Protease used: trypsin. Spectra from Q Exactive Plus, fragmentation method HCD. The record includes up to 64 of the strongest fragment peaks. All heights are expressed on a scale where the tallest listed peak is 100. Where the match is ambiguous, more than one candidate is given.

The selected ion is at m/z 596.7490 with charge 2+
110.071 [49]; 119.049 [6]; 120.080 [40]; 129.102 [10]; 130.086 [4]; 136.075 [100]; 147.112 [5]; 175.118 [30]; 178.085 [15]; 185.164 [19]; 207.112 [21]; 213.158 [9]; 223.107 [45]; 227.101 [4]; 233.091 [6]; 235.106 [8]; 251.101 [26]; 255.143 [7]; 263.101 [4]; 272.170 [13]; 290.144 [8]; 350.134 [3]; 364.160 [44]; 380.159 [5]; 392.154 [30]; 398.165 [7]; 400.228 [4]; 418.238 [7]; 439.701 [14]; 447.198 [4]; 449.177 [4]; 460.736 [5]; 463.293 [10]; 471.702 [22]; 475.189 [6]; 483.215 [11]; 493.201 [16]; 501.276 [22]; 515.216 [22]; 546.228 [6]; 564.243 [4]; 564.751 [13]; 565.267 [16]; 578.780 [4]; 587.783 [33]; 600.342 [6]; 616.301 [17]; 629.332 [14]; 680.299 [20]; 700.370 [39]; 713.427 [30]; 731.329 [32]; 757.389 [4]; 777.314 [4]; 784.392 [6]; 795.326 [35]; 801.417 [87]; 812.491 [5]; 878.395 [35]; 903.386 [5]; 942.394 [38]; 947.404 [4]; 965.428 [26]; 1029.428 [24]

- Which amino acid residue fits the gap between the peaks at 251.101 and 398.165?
  The gap equals 147.064 and corresponds to phenylalanine (F), which has a residue mass of 147.068.

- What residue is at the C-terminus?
  That is arginine (R).

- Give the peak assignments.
  175.118 is y1 +R | 290.144 is y2 +D | 418.238 is y3 +K | 680.299 is y5 +DM[+15.9949] | 795.326 is y6 +D | 942.394 is y7 +F | 471.702 is y7(2+) | 1029.428 is y8 +S | 515.216 is y8(2+) | 251.101 is b2 +YS | 398.165 is b3 +F | 400.228 is y3-H2O | 501.276 is y4-CH4SO | 616.301 is y5-CH4SO | 731.329 is y6-CH4SO | 777.314 is y6-H2O | 878.395 is y7-CH4SO | 439.701 is y7-CH4SO(2+) | 965.428 is y8-CH4SO | 483.215 is y8-CH4SO(2+) | 233.091 is b2-H2O | 380.159 is b3-H2O | 223.107 is a2 | 564.751 is p-CH4SO(2+) | 350.134 is int SFD | 120.080 is imm F | 136.075 is imm Y

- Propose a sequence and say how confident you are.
  YSFDDM[+15.9949]KDR - 99%

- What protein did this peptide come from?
  Membrane protein insertase YidC (yidC, Q9KVY4), residues 231 to 239.

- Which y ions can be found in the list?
  y1, y2, y3, y5, y6, y7 and y8.

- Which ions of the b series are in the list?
  b2 and b3.